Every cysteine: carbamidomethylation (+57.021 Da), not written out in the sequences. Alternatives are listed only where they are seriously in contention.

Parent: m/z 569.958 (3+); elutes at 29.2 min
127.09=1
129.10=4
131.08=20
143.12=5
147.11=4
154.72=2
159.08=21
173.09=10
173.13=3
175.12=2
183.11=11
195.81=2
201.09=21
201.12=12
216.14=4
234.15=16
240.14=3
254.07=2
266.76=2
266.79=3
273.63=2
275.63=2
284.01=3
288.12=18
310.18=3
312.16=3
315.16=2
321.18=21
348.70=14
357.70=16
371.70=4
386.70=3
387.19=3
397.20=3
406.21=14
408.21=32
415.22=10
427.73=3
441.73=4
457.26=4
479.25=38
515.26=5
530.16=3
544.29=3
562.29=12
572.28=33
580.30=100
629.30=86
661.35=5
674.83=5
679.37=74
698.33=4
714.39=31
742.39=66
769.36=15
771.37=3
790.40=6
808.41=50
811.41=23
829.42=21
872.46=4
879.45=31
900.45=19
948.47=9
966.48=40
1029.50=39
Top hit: TRQADGISAEVTASSSK
Reliability: 99%
PTMs: none
Theoretical neutral mass: 1706.8435 Da
Bonds covered: 13 of 16
Species: Homo sapiens
Stretches of unproven order: T1-A4
Peak labels: {"y1-H2O": 129.10, "int SA-CO": 131.08, "y1": 147.11, "int SA": 159.08, "int TA": 173.09, "int IS-CO": 173.13, "int IS-H2O": 183.11, "int AE": 201.09, "int IS": 201.12, "y2-H2O": 216.14, "y2": 234.15, "int SAE": 288.12, "b6++": 315.16, "y3": 321.18, "b7++": 371.70, "b8-H2O++": 406.21, "y4": 408.21, "b8++": 415.22, "b9-H2O++": 441.73, "b4": 457.26, "y5": 479.25, "b10++": 515.26, "y6-H2O": 562.29, "b5": 572.28, "y6": 580.30, "b6": 629.30, "y7-H2O": 661.35, "y7": 679.37, "a7": 714.39, "b7": 742.39, "y8-H2O": 790.40, "y8": 808.41, "b8-H2O": 811.41, "b8": 829.42, "a9": 872.46, "y9": 879.45, "b9": 900.45, "y10-H2O": 948.47, "y10": 966.48, "b10": 1029.50}

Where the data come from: The sample was obtained from Homo sapiens. Digestion: trypsin. Tandem mass spectra were obtained by HCD.